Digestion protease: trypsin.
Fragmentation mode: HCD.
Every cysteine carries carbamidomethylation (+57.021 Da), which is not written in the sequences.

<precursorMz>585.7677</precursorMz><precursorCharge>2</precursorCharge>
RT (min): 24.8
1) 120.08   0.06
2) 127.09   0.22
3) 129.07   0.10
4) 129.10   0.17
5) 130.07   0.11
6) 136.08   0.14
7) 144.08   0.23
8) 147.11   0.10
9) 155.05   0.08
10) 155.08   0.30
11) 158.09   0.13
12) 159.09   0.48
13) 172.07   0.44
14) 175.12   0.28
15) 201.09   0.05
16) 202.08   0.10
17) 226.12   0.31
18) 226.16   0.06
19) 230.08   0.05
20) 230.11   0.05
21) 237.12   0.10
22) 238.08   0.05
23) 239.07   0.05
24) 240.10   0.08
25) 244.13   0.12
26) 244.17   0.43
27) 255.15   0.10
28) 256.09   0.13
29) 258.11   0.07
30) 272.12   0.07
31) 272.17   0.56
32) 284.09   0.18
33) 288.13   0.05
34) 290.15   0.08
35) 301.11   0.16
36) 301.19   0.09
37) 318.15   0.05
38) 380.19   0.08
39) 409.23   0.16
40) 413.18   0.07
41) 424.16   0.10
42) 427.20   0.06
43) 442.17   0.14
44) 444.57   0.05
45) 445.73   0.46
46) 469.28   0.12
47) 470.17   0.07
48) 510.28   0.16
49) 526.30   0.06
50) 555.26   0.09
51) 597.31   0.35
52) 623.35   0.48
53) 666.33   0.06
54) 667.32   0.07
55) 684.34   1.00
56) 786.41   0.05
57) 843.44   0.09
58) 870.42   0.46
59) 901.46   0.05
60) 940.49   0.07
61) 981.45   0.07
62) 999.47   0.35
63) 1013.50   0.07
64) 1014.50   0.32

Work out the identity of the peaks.
175.12 y_1, 272.17 y_2, 409.23 y_3, 510.28 y_4, 597.31 y_5, 684.34 y_6, 870.42 y_7, 999.47 y_8, 172.07 b_1, 301.11 b_2, 158.09 y_1-17, 255.15 y_2-17, 290.15 y_5-18^2+, 666.33 y_6-18, 667.32 y_6-17, 427.20 y_7-17^2+, 981.45 y_8-18, 284.09 b_2-17, 470.17 b_3-17, 144.08 a_1, 413.18 internal SSTH, 159.09 imm. W

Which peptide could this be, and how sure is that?
[Carbamyl]-QEWSSTHPR
Est. probability: 99%
Other contenders: nothing close

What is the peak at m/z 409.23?
Identity of m/z 409.23: y_3 - the last 3 residues (HPR), charge 1+.

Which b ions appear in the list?
b1 and b2.

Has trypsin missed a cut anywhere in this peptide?
No missed sites.

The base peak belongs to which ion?
m/z 684.34 is assigned as y_6, that is, the last 6 residues (SSTHPR), charge 1+.